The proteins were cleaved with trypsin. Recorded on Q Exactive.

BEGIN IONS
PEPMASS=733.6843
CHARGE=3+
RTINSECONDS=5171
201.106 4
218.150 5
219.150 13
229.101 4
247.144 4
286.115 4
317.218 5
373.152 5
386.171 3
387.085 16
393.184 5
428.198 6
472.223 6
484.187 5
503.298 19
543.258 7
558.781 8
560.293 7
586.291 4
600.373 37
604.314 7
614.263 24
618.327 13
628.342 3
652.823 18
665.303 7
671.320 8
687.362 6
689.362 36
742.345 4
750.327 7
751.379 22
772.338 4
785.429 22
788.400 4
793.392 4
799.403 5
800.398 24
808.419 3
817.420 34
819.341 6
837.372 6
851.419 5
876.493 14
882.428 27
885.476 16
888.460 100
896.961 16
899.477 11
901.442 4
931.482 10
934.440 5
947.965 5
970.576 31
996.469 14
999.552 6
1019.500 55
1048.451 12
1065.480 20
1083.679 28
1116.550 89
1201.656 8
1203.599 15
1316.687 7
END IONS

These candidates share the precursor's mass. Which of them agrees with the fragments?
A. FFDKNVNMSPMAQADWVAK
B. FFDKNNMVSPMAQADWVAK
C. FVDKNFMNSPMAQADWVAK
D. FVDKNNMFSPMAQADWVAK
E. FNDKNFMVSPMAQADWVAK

Candidate C: FVDKNFMNSPMAQADWVAK. A count of matched b and y ions gives 13 for A, 12 for B, 16 for C, 14 for D and 12 for E.

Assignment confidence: 0.99
Peaks accounted for: 201.106 PM-CO internal | 218.150 y2 | 219.150 a2 | 229.101 PM internal | 247.144 b2 | 317.218 y3 | 373.152 ADW internal | 428.198 PMAQ internal | 472.223 ADWV internal | 503.298 y4 | 558.781 y10++ | 586.291 b5-H2O | 604.314 b5 | 614.263 PMAQAD internal | 618.327 y5 | 689.362 y6 | 751.379 b6 | 799.403 y7-H2O | 800.398 y7-NH3 | 817.420 y7 | 882.428 b7 | 888.460 y8 | 996.469 b8 | 1019.500 y9 | 1065.480 b9-H2O | 1116.550 y10 | 1203.599 y11